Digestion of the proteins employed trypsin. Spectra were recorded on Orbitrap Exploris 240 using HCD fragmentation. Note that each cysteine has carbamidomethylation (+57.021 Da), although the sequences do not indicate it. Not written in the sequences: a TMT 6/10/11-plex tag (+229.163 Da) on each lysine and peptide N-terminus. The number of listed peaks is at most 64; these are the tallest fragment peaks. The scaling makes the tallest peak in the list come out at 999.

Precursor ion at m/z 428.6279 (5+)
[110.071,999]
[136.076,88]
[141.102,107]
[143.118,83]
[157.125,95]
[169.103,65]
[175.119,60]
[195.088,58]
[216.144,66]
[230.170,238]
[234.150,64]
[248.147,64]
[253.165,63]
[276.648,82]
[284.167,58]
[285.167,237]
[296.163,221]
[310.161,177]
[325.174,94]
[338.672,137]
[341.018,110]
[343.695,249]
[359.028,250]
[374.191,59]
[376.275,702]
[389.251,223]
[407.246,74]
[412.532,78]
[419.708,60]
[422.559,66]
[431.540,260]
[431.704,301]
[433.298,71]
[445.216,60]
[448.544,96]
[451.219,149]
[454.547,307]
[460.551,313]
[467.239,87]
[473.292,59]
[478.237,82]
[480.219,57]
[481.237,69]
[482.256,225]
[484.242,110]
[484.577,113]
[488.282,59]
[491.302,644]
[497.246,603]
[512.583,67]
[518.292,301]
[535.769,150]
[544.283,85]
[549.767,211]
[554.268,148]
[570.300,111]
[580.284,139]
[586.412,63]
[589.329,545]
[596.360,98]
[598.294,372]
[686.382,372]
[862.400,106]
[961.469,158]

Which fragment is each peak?
* 376.275 = y1 +K
* 491.302 = y2 +D
* 482.256 = b2 +HD
* 310.161 = b3++ +H
* 338.672 = b4++ +G
* 374.191 = b5++ +A
* 862.400 = b6 +D
* 431.704 = b6++
* 961.469 = b7 +V
* 481.237 = b7++
* 549.767 = b8++ +H
* 412.532 = b9+++ +H
* 431.540 = b10+++ +G
* 460.551 = b11+++ +S
* 512.583 = b13+++ +VG
* 473.292 = y2-H2O
* 110.071 = Imm-H
* 230.170 = cleaved tag

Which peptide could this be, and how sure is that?
HDHGADVHHGSVGLDK (0.99)